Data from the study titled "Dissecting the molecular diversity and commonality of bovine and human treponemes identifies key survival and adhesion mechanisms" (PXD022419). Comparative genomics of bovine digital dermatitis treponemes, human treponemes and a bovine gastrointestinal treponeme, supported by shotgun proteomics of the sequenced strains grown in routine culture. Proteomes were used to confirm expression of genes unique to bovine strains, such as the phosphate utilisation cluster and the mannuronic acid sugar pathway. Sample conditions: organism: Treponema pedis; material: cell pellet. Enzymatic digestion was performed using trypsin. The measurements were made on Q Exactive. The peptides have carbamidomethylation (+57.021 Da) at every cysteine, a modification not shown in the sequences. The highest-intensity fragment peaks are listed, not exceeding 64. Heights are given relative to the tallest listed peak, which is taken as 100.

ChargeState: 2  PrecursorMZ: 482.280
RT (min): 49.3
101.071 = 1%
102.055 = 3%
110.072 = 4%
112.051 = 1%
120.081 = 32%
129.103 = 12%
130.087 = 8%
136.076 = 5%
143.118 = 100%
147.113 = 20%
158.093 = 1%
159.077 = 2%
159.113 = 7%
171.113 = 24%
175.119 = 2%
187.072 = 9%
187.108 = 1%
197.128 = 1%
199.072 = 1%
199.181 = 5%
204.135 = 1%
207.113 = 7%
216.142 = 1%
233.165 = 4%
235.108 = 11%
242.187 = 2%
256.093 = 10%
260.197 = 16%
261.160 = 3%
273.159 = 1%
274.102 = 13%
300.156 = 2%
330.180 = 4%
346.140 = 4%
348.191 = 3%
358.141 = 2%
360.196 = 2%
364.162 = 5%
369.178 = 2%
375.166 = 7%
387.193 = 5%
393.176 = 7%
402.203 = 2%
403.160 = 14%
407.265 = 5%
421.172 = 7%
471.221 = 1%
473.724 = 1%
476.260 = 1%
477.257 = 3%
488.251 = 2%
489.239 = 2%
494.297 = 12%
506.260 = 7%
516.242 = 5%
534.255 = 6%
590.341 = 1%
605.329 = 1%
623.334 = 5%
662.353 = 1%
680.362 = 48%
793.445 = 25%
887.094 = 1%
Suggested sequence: GLLGESFIK 99%
Formula: C45H74N10O13
Calculated monoisotopic mass: 962.5437 Da
Explained intensity: 77%
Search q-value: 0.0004
Protein match: LD-carboxypeptidase (TPE_1744, S6A0J7)
Protein positions: 13-21
Interpreted peaks:
143.118 → a2
680.362 → y6
120.081 → F immonium
793.445 → y7
171.113 → b2
147.113 → y1
260.197 → y2
274.102 → internal GES
129.103 → y1-H2O
494.297 → y4
235.108 → internal SF
256.093 → internal GES-H2O
187.072 → internal GE
130.087 → y1-NH3
421.172 → internal GESF
207.113 → internal SF-CO
623.334 → y5
407.265 → y3
330.180 → internal SFI-H2O
233.165 → internal FI-CO
261.160 → internal FI
102.055 → E immonium
348.191 → internal SFI
242.187 → y2-H2O
159.077 → internal GE-CO
300.156 → internal LGE
662.353 → y6-H2O
605.329 → y5-H2O